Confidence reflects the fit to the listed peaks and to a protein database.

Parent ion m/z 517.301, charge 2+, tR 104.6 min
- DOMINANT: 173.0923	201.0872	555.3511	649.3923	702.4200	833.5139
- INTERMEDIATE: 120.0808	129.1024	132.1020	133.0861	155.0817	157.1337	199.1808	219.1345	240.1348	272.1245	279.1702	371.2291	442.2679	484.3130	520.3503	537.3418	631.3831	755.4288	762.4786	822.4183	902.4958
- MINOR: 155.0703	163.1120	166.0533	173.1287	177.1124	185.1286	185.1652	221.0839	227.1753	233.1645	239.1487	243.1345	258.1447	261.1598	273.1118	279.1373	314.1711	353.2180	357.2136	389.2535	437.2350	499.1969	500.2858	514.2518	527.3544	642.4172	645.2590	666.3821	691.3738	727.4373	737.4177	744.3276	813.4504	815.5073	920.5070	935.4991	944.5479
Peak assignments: {"Imm-F": 120.0808, "y1": 132.1020, "int AL-CO": 157.1337, "a2": 173.0923, "int AL": 185.1286, "b2": 201.0872, "int EK-H2O": 240.1348, "int LE": 243.1345, "int EK": 258.1447, "y2-H2O": 261.1598, "b3": 272.1245, "y2": 279.1702, "int EAL": 314.1711, "int LEK-H2O": 353.2180, "int LEK": 371.2291, "int KLF": 389.2535, "int ALEK": 442.2679, "int LEKL": 484.3130, "b5": 514.2518, "y4": 520.3503, "y5-H2O": 631.3831, "y5": 649.3923, "a7": 727.4373, "b7-H2O": 737.4177, "b7": 755.4288, "y6": 762.4786, "y7-H2O": 815.5073, "y7": 833.5139, "b8": 902.4958, "y8-H2O": 944.5479}
Assignment: AEALEKLFL
Estimated confidence: high, 99%
Competing matches: none
Modified residues: none | Backbone bonds with an ion: 6 of 8 | Measured neutral mass: 1032.587 Da

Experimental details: The sample was taken from Homo sapiens. Experimental condition: material: primary tumor tissue (colon); clinical group: colorectal adenocarcinoma; extract: HLA class I peptides (W6/32 immunoprecipitation). Was there a digestion step? No, the peptides were measured without protease treatment. Measured on Orbitrap Ascend.